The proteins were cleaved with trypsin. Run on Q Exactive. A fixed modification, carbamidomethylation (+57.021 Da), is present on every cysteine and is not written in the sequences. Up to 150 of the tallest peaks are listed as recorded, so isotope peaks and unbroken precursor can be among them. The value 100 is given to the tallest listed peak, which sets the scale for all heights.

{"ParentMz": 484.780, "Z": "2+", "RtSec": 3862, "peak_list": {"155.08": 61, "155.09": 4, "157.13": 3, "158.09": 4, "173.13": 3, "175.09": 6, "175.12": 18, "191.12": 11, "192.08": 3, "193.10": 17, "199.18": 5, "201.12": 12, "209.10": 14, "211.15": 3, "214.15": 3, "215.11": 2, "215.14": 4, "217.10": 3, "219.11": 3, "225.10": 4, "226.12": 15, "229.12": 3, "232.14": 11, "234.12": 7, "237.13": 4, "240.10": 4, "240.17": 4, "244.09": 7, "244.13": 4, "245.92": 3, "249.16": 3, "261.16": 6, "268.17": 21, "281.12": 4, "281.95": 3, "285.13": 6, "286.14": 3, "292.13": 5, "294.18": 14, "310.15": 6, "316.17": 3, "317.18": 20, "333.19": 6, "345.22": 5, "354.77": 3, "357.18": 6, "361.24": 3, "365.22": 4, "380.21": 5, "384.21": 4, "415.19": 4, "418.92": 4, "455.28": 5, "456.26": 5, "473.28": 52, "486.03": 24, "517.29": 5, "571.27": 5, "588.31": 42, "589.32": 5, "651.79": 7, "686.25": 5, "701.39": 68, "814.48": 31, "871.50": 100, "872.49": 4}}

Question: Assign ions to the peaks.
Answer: b2 at 155.08, y1-NH3 at 158.09, y1 at 175.12, internal-LD-CO at 201.12, y2-NH3 at 215.11, internal-LD at 229.12, y2 at 232.14, a3 at 240.17, internal-DQ at 244.09, b3 at 268.17, y3 at 345.22, internal-LDQ at 357.18, y4 at 473.28, y5 at 588.31, y6 at 701.39, y7 at 814.48, y8 at 871.50, y8 isotope at 872.49

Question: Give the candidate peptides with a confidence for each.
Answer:
1. PGLLDQIGR: very high

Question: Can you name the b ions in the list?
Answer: b2 and b3.